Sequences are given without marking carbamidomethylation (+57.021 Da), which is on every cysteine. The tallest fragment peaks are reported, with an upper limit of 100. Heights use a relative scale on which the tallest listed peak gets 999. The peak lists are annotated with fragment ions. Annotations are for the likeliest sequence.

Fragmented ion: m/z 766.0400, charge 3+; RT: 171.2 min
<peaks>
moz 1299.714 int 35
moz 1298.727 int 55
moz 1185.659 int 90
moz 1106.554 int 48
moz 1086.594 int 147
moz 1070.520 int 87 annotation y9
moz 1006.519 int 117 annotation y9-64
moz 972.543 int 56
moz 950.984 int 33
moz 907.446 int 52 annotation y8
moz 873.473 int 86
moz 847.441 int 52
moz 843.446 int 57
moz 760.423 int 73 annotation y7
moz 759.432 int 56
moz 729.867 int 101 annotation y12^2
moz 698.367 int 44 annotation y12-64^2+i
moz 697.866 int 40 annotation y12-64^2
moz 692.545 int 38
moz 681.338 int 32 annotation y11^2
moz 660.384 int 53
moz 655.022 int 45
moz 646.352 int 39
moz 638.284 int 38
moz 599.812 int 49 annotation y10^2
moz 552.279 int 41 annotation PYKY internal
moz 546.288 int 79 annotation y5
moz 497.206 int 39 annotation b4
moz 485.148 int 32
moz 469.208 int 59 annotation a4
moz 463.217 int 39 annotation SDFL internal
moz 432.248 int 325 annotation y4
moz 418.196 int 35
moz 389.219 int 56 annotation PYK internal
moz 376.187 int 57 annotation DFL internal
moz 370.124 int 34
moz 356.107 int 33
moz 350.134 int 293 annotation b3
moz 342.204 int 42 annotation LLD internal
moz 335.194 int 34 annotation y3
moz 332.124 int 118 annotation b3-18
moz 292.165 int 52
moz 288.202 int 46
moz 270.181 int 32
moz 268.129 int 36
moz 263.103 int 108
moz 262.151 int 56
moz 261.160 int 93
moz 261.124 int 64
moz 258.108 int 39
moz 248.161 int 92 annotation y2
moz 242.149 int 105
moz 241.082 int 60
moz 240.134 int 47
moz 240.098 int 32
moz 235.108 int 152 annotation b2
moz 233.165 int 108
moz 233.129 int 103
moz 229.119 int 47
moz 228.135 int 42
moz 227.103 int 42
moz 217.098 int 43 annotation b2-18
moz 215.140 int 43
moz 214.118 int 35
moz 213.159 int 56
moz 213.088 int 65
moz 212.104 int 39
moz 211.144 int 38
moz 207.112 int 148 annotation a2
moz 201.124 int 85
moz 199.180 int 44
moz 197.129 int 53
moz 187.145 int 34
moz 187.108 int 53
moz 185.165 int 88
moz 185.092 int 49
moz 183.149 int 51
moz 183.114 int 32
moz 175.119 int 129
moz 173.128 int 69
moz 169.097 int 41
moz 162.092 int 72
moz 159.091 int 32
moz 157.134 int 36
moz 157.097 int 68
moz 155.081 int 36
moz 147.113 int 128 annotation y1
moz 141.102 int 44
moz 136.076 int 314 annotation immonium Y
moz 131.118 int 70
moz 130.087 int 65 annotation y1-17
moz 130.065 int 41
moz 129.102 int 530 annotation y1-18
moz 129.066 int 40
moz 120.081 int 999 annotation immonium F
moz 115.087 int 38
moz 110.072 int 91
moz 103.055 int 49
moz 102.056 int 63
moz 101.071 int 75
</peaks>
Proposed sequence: FSDFLLDPYKYM(+15.99)TLNPSTK
Match probability: 0.90
Elemental formula: C107H158N22O32S | Error: -6.6 ppm | Matched intensity: 52% | Bond coverage: 14 of 18 | Measured neutral mass: 2295.098 Da
Probable co-eluting peptide: GVLQEEEDVLVNVNLVDKER, charge 3, m/z 766.41; its peaks: 157.097 b2 | 175.119 y1 | 270.181 b3 | 646.352 y5 | 759.432 y6 | 972.543 y8 | 1086.594 y9 | 1185.659 y10

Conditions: organism=Homo sapiens. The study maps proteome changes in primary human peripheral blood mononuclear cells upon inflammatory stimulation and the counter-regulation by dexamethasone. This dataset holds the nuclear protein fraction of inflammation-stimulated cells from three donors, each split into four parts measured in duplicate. Recorded for this sample: material: peripheral blood mononuclear cells; treatment: inflammatory stimulation; extract: nuclear proteins; method: Q Exactive LC-MS/MS. Protease for the digest: trypsin. The fragmentation method was HCD.